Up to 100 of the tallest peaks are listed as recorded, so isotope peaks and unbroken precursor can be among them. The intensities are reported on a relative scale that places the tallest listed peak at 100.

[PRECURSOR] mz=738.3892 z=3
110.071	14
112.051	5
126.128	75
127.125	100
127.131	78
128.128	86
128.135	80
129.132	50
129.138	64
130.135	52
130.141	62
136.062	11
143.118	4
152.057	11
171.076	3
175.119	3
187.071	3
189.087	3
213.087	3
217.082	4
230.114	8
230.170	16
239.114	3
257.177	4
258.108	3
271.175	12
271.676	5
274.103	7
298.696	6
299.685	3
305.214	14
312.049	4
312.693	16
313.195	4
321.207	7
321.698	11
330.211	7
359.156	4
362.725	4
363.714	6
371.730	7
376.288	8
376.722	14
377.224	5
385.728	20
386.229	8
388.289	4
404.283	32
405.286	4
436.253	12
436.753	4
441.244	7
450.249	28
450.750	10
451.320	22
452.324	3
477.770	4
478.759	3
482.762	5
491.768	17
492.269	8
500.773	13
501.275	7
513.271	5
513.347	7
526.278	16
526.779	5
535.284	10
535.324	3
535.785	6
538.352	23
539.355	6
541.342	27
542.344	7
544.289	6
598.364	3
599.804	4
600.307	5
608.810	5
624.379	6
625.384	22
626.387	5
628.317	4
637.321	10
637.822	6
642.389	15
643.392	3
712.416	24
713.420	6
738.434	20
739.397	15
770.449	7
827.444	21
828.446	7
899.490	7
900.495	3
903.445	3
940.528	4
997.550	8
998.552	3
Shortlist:
  [+304.2071]-VHTQETSEGLDSSSK[+304.2071] 0.99
PTMs: a TMTpro tag on the N-terminus and a TMTpro tag on K15
Chemical formula: C80[13C]14H155N21[15N]4O35
Explained intensity: 86%
Bond coverage: 14 of 14
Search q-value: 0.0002
From protein: Glutathione S-transferase C-terminal domain-containing protein (GSTCD, Q8NEC7)
Protein's organism: Homo sapiens
Neutral mass: 2212.146 Da
Residues whose order the peaks leave open: none
Marked peaks: 110.07 is imm(H); 126.13 is reporter; 127.13 is reporter; 127.13 is reporter; 128.13 is reporter; 128.14 is reporter; 129.13 is reporter; 129.14 is reporter; 130.14 is reporter; 130.14 is reporter; 171.08 is int TS-18; 187.07 is int EG; 189.09 is int TS; 217.08 is int SE; 230.11 is int TQ; 239.11 is int HT; 258.11 is int QE; 271.18 is b2^2+; 271.68 is b2^2+ isotope; 274.10 is int SEG; 305.21 is whole tag; 312.69 is b3-18^2+; 313.20 is b3-18^2+ isotope; 321.70 is b3^2+; 359.16 is int TQE; 376.29 is a1; 376.72 is b4-18^2+; 377.22 is b4-18^2+ isotope; 385.73 is b4^2+; 386.23 is b4^2+ isotope; 404.28 is b1; 405.29 is b1 isotope; 441.24 is b5-18^2+; 450.25 is b5^2+; 450.75 is b5^2+ isotope; 451.32 is y1; 452.32 is y1 isotope; 491.77 is b6-18^2+; 492.27 is b6-18^2+ isotope; 500.77 is b6^2+; 501.28 is b6^2+ isotope; 513.35 is a2; 535.28 is b7-18^2+; 535.79 is b7-18^2+ isotope; 538.35 is y2; 539.36 is y2 isotope; 541.34 is b2; 542.34 is b2 isotope; 544.29 is b7^2+; 599.80 is b8-18^2+; 600.31 is b8-18^2+ isotope; 608.81 is b8^2+; 624.38 is b3-18; 625.38 is y3; 626.39 is y3 isotope; 628.32 is b9-18^2+; 637.32 is b9^2+; 637.82 is b9^2+ isotope; 642.39 is b3; 643.39 is b3 isotope; 712.42 is y4; 713.42 is y4 isotope; 770.45 is b4; 827.44 is y5; 828.45 is y5 isotope; 899.49 is b5; 900.50 is b5 isotope; 940.53 is y6; 997.55 is y7; 998.55 is y7 isotope

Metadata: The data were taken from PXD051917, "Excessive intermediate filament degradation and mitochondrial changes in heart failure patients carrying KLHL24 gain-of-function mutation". Sample origin: Homo sapiens. The protein sample was treated with trypsin for digestion. MS/MS on Orbitrap Exploris 480, fragmentation by HCD.